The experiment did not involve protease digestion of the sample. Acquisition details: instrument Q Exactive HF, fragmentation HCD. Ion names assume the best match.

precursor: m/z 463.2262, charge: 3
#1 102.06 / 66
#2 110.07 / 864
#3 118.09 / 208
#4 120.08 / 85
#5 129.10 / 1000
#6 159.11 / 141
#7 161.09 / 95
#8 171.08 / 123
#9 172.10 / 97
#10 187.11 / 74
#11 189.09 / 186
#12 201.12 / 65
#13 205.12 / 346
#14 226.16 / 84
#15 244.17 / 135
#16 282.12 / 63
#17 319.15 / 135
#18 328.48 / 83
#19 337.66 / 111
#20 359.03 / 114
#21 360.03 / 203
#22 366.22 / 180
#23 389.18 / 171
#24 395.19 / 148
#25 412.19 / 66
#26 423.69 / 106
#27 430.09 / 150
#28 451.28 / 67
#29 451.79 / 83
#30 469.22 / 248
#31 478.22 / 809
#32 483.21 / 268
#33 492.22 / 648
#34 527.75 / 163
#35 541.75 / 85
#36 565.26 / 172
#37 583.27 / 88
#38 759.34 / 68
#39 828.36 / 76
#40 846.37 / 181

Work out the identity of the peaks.
118.09 y1 +V
205.12 y2 +S
565.26 b5
759.34 b7 +HG
846.37 b8 +S
423.69 b8(2+)
492.22 b9(2+) +H
541.75 b10(2+) +V
187.11 y2-H2O
828.36 b8-H2O
483.21 b9-H2O(2+)
583.27 b11-H2O(2+)
282.12 int HGS
110.07 immonium H

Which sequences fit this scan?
{"RMYGGHGSHVTSV": 0.99}

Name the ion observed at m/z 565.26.
The ion observed at m/z 565.26 is b5. It represents the first 5 residues (RMYGG), charge 1+.

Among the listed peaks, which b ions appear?
b5, b7, b8, b9 and b10.